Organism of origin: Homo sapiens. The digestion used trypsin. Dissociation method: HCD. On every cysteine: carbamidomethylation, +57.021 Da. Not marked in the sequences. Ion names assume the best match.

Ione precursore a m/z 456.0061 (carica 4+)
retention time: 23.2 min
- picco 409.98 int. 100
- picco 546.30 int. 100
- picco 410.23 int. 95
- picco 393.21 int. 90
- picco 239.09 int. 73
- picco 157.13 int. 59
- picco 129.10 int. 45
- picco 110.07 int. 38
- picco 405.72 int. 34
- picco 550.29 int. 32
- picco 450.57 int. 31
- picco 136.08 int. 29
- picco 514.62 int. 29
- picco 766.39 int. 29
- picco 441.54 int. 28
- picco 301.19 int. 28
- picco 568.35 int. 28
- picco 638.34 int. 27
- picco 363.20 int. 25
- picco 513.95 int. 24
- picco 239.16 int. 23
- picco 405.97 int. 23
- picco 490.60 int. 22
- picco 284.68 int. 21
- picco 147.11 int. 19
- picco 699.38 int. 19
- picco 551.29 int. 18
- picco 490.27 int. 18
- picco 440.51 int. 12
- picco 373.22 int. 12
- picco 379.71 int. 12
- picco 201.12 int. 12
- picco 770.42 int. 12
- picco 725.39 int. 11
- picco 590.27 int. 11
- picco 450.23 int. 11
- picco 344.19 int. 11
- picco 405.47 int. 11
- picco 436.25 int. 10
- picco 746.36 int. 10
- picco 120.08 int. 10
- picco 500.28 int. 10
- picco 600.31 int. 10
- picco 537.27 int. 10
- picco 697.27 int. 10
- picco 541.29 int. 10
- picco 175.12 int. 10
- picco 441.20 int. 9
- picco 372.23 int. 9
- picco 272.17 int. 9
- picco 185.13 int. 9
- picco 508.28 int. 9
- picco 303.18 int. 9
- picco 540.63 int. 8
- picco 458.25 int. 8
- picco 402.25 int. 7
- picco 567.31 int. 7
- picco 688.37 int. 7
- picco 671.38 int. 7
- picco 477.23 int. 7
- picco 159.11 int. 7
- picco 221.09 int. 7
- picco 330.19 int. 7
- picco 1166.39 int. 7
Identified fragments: 110.07: imm H, 157.13: a2, 175.12: y1, 185.13: b2, 272.17: y2, 363.20: y10^3, 373.22: y3, 409.98: y15^4, 410.23: y15^4 13C, 436.25: b8^2, 490.27: y13^3, 490.60: y13^3 13C, 513.95: y14^3, 546.30: y15^3, 567.31: y5, 638.34: y6, 766.39: y7, 770.42: y14^2
Proposed peptides:
#1 ALPAQRPHALQAGHTPR	firm
Modified residues: none | Matched intensity: 42% | Protein: Neurotrypsin (PRSS12, P56730) | Taxon: Homo sapiens | Precursor neutral mass: 1819.995 Da | Order taken from the database: A1-L2, Q5-P7, A9-L10, G13-H14